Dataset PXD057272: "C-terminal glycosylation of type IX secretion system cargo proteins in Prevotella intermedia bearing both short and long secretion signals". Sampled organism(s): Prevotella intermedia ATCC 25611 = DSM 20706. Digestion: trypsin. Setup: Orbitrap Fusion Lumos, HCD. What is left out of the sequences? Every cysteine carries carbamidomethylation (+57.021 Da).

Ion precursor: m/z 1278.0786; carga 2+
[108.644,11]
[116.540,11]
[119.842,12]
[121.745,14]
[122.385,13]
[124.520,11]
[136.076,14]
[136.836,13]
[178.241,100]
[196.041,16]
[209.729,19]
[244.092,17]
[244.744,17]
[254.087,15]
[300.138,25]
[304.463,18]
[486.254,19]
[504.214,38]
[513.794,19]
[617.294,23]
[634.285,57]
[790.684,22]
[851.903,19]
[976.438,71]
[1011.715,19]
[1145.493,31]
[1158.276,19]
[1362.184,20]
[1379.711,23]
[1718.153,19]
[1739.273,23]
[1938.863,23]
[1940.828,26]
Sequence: M[Oxidation]IDAGLPMAIASDYNPGSTPSGDMK 60%; none of these 40%
Measured neutral mass: 2554.143 Da
Marked peaks: 634.285 y6; 976.438 y10; 1938.863 y19; 504.214 b5; 617.294 b6 +L; 244.092 int. DAG; 300.138 int. PMA; 136.076 imm(Y)